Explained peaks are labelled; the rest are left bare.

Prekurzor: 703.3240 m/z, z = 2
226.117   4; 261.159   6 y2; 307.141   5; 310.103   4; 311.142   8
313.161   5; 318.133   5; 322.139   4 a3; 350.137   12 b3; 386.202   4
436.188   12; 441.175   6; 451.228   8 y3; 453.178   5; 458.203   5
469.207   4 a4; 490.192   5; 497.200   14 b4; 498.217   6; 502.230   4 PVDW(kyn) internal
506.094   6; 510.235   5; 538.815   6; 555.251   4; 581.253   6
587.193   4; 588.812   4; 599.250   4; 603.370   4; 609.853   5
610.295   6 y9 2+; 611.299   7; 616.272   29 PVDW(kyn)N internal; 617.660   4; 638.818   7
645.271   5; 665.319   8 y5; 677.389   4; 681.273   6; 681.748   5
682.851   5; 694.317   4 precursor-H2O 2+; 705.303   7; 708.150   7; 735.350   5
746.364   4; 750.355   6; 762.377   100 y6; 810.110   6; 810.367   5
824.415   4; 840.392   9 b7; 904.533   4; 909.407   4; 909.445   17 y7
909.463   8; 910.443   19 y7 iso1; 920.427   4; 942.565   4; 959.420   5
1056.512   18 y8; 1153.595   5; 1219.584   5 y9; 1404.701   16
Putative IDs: {"GEYFFPVDW(kyn)NK": "fairly confident"}
Share of listed intensity explained: 51% | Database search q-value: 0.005 | Protein match: Glycoside hydrolase family 2 sugar binding (Amuc_0290, B2UMS6) | Residues: 657-667 | Precursor neutral mass: 1404.633 Da | Order taken from the database: G1-E2, N10-K11

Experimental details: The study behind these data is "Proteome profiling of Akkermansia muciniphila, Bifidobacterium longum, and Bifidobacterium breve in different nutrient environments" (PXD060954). Taxonomy: Akkermansia muciniphila ATCC BAA-835. Experimental condition: strain: ATCC BAA-835; treatment: monoculture; medium: BHI base medium; material: cell pellet; time: 24 h. Proteins were proteolysed with trypsin. Note that the instrument was timsTOF Pro.